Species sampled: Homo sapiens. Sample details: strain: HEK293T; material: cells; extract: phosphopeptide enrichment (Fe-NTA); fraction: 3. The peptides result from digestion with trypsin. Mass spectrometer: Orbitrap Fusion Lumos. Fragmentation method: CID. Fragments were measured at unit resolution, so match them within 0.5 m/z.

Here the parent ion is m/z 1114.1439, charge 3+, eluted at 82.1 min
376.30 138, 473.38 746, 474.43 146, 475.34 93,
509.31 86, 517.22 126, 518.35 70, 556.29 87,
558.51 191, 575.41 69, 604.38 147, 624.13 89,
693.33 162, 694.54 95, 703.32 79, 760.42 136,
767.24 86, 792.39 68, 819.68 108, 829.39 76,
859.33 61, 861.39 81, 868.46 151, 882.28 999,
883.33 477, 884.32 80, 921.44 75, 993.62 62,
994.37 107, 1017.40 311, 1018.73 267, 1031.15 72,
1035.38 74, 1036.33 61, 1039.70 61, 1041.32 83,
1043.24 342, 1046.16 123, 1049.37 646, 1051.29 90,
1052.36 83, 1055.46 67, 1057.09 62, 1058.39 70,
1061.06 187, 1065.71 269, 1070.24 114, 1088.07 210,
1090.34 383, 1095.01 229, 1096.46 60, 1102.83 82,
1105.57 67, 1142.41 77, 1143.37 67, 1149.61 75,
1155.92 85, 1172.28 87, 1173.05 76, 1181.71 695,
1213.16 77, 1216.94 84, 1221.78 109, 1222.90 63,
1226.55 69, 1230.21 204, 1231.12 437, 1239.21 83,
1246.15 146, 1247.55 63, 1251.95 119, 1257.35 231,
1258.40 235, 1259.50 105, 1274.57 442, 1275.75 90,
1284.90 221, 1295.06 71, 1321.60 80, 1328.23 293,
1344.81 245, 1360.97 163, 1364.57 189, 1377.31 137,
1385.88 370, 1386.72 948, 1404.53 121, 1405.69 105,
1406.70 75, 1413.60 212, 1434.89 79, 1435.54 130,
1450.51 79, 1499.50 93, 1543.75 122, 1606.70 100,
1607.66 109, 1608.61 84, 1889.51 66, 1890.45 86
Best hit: [TMT6plex]-DGDSYDPYDFSDTEEEMPQVHT[Phospho]PK[TMT6plex], tentative; or [TMT6plex]-DGDSYDPYDFS[Phospho]DTEEEMPQVHTPK[TMT6plex], doubtful; or [TMT6plex]-DGDSYDPYDFSDT[Phospho]EEEMPQVHTPK[TMT6plex], doubtful
Positional isomers that this scan does not fully resolve.
Source protein: DNA replication licensing factor MCM3 (MCM3, P25205)
Labelled peaks (best match):
376.30 → y1+
473.38 → y2+
474.43 → y2+ M+1
517.22 → b3+
556.29 → y3-H3PO4+
558.51 → y7++
604.38 → b4+
624.13 → y8++
693.33 → y4-H3PO4+
767.24 → b5+
792.39 → y5-H3PO4+
882.28 → b6+
883.33 → b6+ M+1
1017.40 → y7-H3PO4+
1018.73 → y6+
1051.29 → y16-H3PO4++
1142.41 → b8+
1143.37 → b8+ M+1
1181.71 → y17++
1216.94 → b19-H2O++
1230.21 → y18++
1257.35 → b9+
1385.88 → b22-H3PO4++
1404.53 → b10+
1405.69 → b10+ M+1
1434.89 → b22++
1606.70 → b12+
1607.66 → b12+ M+1